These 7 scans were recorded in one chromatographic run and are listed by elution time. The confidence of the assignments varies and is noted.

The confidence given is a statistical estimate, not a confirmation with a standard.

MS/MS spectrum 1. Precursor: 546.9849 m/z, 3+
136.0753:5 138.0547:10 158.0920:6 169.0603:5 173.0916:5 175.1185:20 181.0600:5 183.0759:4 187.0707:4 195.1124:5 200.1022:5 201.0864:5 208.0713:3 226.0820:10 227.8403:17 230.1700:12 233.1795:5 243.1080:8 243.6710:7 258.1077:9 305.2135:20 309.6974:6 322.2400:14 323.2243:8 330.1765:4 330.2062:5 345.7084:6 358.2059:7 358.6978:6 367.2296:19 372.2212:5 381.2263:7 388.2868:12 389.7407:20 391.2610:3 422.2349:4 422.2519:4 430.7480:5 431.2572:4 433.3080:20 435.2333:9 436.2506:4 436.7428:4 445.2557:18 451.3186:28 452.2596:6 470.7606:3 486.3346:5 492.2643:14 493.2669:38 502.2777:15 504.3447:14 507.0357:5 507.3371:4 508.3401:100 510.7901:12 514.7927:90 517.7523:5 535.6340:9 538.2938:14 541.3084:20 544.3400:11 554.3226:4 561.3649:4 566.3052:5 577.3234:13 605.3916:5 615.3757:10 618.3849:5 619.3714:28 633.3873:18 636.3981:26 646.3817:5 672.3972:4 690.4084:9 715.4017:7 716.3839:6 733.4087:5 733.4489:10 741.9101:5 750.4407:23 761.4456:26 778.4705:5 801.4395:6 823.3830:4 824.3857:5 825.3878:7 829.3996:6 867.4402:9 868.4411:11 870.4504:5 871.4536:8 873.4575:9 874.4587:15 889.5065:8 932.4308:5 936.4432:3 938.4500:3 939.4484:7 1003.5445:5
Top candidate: K[TMTpro]AEGAQNQGK[TMTpro] (0.75); [TMTpro]-KAEGAQNQGK[TMTpro] (0.20)
These differ only in where the modification sits.
Ion assignments, taking the likeliest candidate: 451.3186 = y1 | 508.3401 = y2 | 636.3981 = y3 | 750.4407 = y4 | 504.3447 = b2 | 633.3873 = b3 | 690.4084 = b4 | 345.7084 = b4++ | 761.4456 = b5 | 381.2263 = b5++ | 889.5065 = b6 | 445.2557 = b6++ | 1003.5445 = b7 | 502.2777 = b7++ | 566.3052 = b8++ | 433.3080 = y1-H2O | 618.3849 = y3-H2O | 619.3714 = y3-NH3 | 733.4087 = y4-NH3 | 486.3346 = b2-H2O | 243.6710 = b2-H2O++ | 615.3757 = b3-H2O | 672.3972 = b4-H2O | 372.2212 = b5-H2O++ | 436.2506 = b6-H2O++ | 436.7428 = b6-NH3++ | 493.2669 = b7-H2O++ | 605.3916 = a3 | 733.4489 = a5 | 541.3084 = precursor-NH3+++ | 169.0603 = int EG-H2O | 173.0916 = int AE-CO | 183.0759 = int AE-H2O | 187.0707 = int EG | 200.1022 = int AQ | 201.0864 = int AE | 243.1080 = int QN | 258.1077 = int AEG | 305.2135 = intact tag

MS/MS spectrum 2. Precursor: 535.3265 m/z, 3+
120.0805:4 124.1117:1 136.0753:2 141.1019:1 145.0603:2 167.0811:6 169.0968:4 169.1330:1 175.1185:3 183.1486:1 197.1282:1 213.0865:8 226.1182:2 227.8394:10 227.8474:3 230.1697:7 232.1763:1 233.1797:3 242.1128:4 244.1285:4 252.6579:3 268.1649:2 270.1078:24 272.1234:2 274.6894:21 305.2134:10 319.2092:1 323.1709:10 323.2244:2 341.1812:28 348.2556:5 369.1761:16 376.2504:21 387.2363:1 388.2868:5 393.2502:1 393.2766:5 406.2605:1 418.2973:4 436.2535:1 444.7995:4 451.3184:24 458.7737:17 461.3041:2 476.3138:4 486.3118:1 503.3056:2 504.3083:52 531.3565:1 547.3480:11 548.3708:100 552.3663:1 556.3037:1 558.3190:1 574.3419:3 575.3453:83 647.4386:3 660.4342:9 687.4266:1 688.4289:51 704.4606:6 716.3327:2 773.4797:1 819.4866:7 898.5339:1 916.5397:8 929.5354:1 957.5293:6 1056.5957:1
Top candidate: [TMTpro]-AQALPN[Deamidated]GVPK[TMTpro] (0.99)
Monoisotopic mass: 1602.9590 Da
Intensity explained: 77%
Order not fixed by the main ion series: none
Ion assignments: 451.3184 = y1 | 548.3708 = y2 | 274.6894 = y2++ | 647.4386 = y3 | 704.4606 = y4 | 819.4866 = y5 | 916.5397 = y6 | 458.7737 = y6++ | 376.2504 = b1 | 504.3083 = b2 | 575.3453 = b3 | 688.4289 = b4 | 957.5293 = b7 | 1056.5957 = b8 | 558.3190 = b3-NH3 | 348.2556 = a1 | 476.3138 = a2 | 547.3480 = a3 | 660.4342 = a4 | 929.5354 = a7 | 169.1330 = int VP-CO | 197.1282 = int VP | 213.0865 = int PN[Deamidated] | 270.1078 = int PN[Deamidated]G | 272.1234 = int N[Deamidated]GV | 369.1761 = int PN[Deamidated]GV | 305.2134 = intact tag

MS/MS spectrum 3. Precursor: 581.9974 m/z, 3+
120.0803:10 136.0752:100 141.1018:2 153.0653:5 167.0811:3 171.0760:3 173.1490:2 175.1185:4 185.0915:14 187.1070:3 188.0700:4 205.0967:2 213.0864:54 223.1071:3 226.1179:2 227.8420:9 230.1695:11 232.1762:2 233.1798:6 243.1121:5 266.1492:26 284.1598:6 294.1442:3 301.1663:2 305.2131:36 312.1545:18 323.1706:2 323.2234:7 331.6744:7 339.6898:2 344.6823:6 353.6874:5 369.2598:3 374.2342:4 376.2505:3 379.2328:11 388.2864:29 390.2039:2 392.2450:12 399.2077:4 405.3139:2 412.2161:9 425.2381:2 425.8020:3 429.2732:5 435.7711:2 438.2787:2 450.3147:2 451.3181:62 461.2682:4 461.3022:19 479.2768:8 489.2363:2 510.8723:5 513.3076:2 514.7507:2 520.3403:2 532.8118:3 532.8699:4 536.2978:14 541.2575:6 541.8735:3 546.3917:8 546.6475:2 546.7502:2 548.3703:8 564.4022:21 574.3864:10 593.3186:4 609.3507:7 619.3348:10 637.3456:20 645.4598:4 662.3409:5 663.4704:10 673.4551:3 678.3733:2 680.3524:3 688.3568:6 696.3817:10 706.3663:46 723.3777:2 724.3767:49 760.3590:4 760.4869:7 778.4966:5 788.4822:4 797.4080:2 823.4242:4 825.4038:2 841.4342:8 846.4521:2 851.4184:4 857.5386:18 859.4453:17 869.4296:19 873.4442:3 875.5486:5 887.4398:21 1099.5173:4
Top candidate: unassigned

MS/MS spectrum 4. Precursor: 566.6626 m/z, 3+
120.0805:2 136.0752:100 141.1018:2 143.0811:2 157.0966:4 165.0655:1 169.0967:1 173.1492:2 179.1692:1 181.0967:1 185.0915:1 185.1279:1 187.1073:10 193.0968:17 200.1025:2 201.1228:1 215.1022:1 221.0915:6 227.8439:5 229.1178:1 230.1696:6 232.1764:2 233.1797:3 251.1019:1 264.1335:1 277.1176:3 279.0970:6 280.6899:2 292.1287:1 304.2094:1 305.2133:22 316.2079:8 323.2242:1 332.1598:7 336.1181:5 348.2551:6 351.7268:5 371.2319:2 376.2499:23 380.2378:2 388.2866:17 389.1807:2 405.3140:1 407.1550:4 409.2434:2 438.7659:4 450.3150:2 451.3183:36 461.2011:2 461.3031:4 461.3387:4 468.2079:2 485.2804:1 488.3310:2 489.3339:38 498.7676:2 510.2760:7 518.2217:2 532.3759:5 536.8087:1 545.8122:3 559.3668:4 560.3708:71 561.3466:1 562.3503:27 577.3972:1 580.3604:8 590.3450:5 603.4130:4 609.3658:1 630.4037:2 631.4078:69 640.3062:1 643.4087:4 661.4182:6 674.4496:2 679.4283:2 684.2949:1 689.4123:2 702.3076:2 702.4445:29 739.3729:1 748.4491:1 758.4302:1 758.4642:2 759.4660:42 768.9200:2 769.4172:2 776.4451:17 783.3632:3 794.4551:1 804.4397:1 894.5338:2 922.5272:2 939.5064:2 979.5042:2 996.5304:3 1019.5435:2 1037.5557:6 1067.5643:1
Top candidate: [TMTpro]-ALAAAGYD[Dehydrated]VEK[TMTpro] (0.50); [TMTpro]-ALAAAGYDVE[Dehydrated]K[TMTpro] (0.35)
These differ only in where the modification sits.
Ion assignments, taking the likeliest candidate: 451.3183 = y1 | 580.3604 = y2 | 679.4283 = y3 | 776.4451 = y4 | 939.5064 = y5 | 996.5304 = y6 | 498.7676 = y6++ | 1067.5643 = y7 | 376.2499 = b1 | 489.3339 = b2 | 560.3708 = b3 | 631.4078 = b4 | 702.4445 = b5 | 759.4660 = b6 | 922.5272 = b7 | 1019.5435 = b8 | 562.3503 = y2-H2O | 661.4182 = y3-H2O | 758.4302 = y4-H2O | 979.5042 = y6-NH3 | 348.2551 = a1 | 461.3387 = a2 | 532.3759 = a3 | 603.4130 = a4 | 674.4496 = a5 | 894.5338 = a7 | 143.0811 = int AA | 185.1279 = int LA | 193.0968 = int GY-CO | 200.1025 = int AAG | 201.1228 = int VE-CO | 221.0915 = int GY | 229.1178 = int VE | 292.1287 = int AGY | 136.0752 = Imm-Y | 305.2133 = intact tag

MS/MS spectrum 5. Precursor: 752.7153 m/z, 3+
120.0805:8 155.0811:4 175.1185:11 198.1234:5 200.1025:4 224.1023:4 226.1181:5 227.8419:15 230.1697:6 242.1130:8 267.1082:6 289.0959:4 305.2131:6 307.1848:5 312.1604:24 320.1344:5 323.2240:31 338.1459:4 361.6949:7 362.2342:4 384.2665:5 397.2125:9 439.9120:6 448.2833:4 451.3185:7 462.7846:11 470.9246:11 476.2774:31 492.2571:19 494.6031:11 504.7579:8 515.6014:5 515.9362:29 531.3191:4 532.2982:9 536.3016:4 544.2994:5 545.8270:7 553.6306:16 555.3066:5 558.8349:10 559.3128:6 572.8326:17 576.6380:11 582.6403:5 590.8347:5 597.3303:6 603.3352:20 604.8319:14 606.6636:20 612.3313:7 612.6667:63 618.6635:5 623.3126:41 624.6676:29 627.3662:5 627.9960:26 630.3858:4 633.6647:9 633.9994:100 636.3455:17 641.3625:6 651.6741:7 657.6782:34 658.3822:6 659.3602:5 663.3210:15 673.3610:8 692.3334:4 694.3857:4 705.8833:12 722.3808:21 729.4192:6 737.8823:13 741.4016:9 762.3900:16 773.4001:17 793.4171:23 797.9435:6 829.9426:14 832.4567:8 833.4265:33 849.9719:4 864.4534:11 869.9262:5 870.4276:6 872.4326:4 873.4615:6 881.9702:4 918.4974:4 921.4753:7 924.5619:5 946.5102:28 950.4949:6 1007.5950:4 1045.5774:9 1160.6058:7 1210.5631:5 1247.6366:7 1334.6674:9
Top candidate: [TMTpro]-GNM[Oxidation]VAQSSDVIAVC[Carbamidomethyl]QSLR picked at isotope +1 (0.90)
Monoisotopic mass: 2254.1370 Da
Intensity explained: 25%
Order not fixed by the main ion series: C14-L17
Ion assignments: 175.1185 = y1 | 663.3210 = y5 | 762.3900 = y6 | 833.4265 = y7 | 946.5102 = y8 | 1045.5774 = y9 | 1160.6058 = y10 | 1247.6366 = y11 | 1334.6674 = y12 | 362.2342 = b1 | 476.2774 = b2 | 623.3126 = b3 | 722.3808 = b4 | 793.4171 = b5 | 921.4753 = b6 | 1210.5631 = b9 | 559.3128 = b3-CH4SO | 658.3822 = b4-CH4SO | 729.4192 = b5-CH4SO | 448.2833 = a2 | 694.3857 = a4 | 305.2131 = intact tag

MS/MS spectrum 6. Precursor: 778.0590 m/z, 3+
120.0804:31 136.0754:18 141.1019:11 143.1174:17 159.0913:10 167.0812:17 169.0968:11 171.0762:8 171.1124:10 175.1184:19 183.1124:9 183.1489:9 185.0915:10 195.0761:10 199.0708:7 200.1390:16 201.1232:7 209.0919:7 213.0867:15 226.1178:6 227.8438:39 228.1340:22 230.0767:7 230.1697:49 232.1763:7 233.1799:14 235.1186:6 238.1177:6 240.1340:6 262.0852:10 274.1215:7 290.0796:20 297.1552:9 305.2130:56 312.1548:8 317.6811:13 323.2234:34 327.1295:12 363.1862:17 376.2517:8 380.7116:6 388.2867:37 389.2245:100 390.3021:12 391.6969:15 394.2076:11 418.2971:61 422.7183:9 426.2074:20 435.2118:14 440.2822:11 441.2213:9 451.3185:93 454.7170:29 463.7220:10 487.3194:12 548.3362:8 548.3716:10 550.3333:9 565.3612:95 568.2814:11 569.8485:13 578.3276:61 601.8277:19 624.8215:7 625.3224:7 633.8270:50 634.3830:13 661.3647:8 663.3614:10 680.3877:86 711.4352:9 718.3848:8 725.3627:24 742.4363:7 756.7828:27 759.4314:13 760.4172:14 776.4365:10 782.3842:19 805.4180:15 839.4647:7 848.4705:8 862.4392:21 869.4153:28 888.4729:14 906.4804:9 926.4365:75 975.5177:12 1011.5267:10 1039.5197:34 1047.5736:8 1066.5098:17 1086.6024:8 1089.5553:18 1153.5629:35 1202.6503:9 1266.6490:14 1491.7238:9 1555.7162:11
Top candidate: [TMTpro]-LC[Carbamidomethyl]M[Oxidation]GSGLNLC[Carbamidomethyl]EPN[Deamidated]NK[TMTpro] (0.98)
Monoisotopic mass: 2331.1518 Da
Intensity explained: 59%
Order not fixed by the main ion series: none
Ion assignments: 451.3185 = y1 | 565.3612 = y2 | 680.3877 = y3 | 389.2245 = y4++ | 906.4804 = y5 | 1066.5098 = y6 | 418.2971 = b1 | 578.3276 = b2 | 725.3627 = b3 | 782.3842 = b4 | 869.4153 = b5 | 926.4365 = b6 | 1039.5197 = b7 | 1153.5629 = b8 | 1266.6490 = b9 | 1555.7162 = b11 | 548.3362 = y2-NH3 | 663.3614 = y3-NH3 | 759.4314 = y4-H2O | 760.4172 = y4-NH3 | 380.7116 = y4-NH3++ | 888.4729 = y5-H2O | 661.3647 = b3-CH4SO | 718.3848 = b4-CH4SO | 805.4180 = b5-CH4SO | 862.4392 = b6-CH4SO | 975.5177 = b7-CH4SO | 1202.6503 = b9-CH4SO | 1491.7238 = b11-CH4SO | 390.3021 = a1 | 550.3333 = a2 | 1011.5267 = a7 | 143.1174 = int GL-CO | 171.1124 = int GL | 185.0915 = int PN[Deamidated]-CO | 200.1390 = int LN-CO | 213.0867 = int PN[Deamidated] | 228.1340 = int LN | 230.0767 = int N[Deamidated]N | 262.0852 = int C[Carbamidomethyl]E-CO | 274.1215 = int LC[Carbamidomethyl] | 290.0796 = int C[Carbamidomethyl]E | 327.1295 = int PN[Deamidated]N | 305.2130 = intact tag

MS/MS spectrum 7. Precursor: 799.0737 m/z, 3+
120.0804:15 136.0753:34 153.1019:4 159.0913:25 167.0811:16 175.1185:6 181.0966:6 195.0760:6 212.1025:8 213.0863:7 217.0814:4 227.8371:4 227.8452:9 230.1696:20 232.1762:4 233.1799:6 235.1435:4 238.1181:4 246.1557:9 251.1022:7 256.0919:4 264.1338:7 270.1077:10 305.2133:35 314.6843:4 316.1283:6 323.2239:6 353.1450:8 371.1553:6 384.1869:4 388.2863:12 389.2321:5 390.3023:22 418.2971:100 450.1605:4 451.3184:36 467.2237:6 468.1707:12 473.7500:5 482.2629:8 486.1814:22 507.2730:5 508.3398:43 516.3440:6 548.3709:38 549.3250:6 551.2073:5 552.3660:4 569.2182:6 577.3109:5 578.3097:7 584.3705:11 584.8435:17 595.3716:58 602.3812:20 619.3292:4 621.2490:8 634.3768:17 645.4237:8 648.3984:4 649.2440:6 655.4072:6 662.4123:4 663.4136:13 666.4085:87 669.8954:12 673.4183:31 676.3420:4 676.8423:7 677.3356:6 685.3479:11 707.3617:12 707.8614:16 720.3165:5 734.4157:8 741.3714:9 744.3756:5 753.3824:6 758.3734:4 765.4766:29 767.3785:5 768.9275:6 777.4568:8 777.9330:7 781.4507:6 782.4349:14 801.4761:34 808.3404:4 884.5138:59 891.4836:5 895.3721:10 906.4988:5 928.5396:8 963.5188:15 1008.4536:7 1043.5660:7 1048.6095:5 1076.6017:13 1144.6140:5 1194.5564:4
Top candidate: [TMTpro]-LPSAQT[Phospho]PN[Deamidated]GTDYVASGK[TMTpro] (0.90)
Monoisotopic mass: 2394.1965 Da
Intensity explained: 55%
Order not fixed by the main ion series: P2-S3, P7-G9
Ion assignments: 451.3184 = y1 | 508.3398 = y2 | 595.3716 = y3 | 666.4085 = y4 | 765.4766 = y5 | 928.5396 = y6 | 1043.5660 = y7 | 1144.6140 = y8 | 707.3617 = y11++ | 418.2971 = b1 | 602.3812 = b3 | 673.4183 = b4 | 801.4761 = b5 | 648.3984 = y4-H2O | 584.3705 = b3-H2O | 655.4072 = b4-H2O | 884.5138 = b6-H3PO4 | 390.3023 = a1 | 645.4237 = a4 | 213.0863 = int PN[Deamidated] | 217.0814 = int TD | 270.1077 = int PN[Deamidated]G | 371.1553 = int PN[Deamidated]GT | 384.1869 = int PSAQ | 486.1814 = int PN[Deamidated]GTD | 649.2440 = int PN[Deamidated]GTDY | 136.0753 = Imm-Y | 305.2133 = intact tag | 707.8614 = y11++ isotope

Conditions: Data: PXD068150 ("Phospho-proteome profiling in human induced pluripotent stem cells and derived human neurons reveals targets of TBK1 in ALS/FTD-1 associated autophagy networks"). The sample comes from Homo sapiens. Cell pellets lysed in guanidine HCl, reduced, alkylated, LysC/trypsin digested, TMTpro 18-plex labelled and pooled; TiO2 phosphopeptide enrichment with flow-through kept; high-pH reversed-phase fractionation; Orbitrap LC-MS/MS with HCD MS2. The sample: method: TMTpro 18-plex, Orbitrap HCD MS2. The proteins underwent trypsin digestion. Precursors were fragmented using HCD.